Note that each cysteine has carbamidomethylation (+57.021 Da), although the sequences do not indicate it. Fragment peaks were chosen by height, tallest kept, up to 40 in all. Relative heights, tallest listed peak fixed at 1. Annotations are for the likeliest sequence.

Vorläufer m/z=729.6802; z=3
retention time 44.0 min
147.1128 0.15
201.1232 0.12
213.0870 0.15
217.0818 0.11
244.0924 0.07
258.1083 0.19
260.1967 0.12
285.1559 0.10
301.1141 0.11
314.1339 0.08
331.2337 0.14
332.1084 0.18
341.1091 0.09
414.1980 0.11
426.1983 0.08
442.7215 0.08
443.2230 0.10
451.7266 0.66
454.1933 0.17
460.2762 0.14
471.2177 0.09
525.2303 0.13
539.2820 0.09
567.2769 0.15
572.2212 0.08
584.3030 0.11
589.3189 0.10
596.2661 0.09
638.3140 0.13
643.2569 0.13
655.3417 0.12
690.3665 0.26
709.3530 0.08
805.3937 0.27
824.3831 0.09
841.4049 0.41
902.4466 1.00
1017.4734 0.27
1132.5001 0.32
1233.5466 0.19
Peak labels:
- y1, 147.1128
- int. DP, 213.0870
- int. TD, 217.0818
- int. NE, 244.0924
- int. AAD, 258.1083
- y2, 260.1967
- b3, 285.1559
- int. GNE, 301.1141
- int. PDT, 314.1339
- y3, 331.2337
- int. TDD, 332.1084
- b4, 414.1980
- y8-H2O^2, 442.7215
- a5, 443.2230
- y8^2, 451.7266
- b5-NH3, 454.1933
- y4, 460.2762
- b5, 471.2177
- b6-NH3, 567.2769
- int. PDTEE, 572.2212
- b6, 584.3030
- y5, 589.3189
- b7-NH3, 638.3140
- int. PDTEEA, 643.2569
- b7, 655.3417
- y6, 690.3665
- b8-NH3, 709.3530
- y7, 805.3937
- b9-NH3, 824.3831
- b9, 841.4049
- y8, 902.4466
- y9, 1017.4734
- y10, 1132.5001
- y11, 1233.5466
Match: IGNEGLAADLTDDPDTEEALK
Chance of being right: 0.99
Competing matches: none found
Theoretical neutral mass: 2186.0227 Da
Matched intensity: 92%
Cleavages seen: 17 of 20
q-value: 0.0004
Protein's organism: Homo sapiens
Order not shown by the fragments: I1-N3, A8-D9

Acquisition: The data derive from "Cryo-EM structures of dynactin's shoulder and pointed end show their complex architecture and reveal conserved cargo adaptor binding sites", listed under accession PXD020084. Sample origin: Homo sapiens. Recorded for this sample: run type: fraction series; material: purified dynactin complex from brain; treatment: BS3 crosslinking; dose: 1.5 mM BS3; time: 2 hours crosslinking at 4 °C; extract: peptide size exclusion crosslink enrichment; fraction: SEC fraction 10. Digestion of the proteins employed trypsin. Spectra were acquired on Orbitrap Fusion Lumos.